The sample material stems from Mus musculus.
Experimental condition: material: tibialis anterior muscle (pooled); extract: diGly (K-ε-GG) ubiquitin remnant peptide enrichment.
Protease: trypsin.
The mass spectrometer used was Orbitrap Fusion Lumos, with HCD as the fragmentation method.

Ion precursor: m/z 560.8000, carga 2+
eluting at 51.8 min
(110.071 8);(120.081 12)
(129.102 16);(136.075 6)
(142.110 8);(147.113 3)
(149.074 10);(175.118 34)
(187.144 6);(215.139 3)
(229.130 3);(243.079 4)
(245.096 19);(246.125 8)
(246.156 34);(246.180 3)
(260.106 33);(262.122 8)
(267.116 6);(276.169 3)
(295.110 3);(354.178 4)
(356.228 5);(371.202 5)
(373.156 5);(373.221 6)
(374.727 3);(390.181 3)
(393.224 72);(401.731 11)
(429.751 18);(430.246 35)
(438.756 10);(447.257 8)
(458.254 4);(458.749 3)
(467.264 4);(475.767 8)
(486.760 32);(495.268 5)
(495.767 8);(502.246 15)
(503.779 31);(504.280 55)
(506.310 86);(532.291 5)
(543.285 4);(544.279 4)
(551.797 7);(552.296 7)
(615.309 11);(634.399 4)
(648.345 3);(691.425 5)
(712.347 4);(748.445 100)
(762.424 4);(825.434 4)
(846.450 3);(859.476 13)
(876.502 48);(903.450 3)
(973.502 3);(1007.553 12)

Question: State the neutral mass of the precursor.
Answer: The m/z less the proton mass (1.00728), all multiplied by 2, is 1119.585 Da.

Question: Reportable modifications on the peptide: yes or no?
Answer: Yes. Modification list: acetylation on the N-terminus and a diglycine remnant of ubiquitin on K4.

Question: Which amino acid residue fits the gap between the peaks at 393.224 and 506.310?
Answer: Measured gap 113.086 versus residue mass 113.084: a match to leucine or isoleucine (L/I).

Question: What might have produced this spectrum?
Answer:
1. (ac)-AMQK(gg)IFAR (99%)

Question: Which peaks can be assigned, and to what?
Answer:
imm. F: 120.081
y1: 175.118
y2-17: 229.130
b2: 245.096
y2: 246.156
internal MQ: 260.106
internal K(gg)I: 356.228
internal QK(gg): 371.202
b3: 373.156
y5^2+: 374.727
y3: 393.224
y6-17^2+: 430.246
y6^2+: 438.756
y7-17^2+: 495.767
internal MQK(gg): 502.246
y7^2+: 504.280
y4: 506.310
p-18^2+: 551.797
p-17^2+: 552.296
y5: 748.445
y6-17: 859.476
y6: 876.502
y7: 1007.553

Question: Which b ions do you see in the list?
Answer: b2 and b3.

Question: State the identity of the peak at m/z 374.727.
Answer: The annotation at m/z 374.727 is y5^2+, which stands for the last 5 residues (KIFAR), charge 2+.

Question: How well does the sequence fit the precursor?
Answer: Compared with the calculated m/z (560.8002), the error amounts to -0.4 ppm.

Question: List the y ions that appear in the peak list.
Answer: y1, y2, y3, y4, y5, y6 and y7.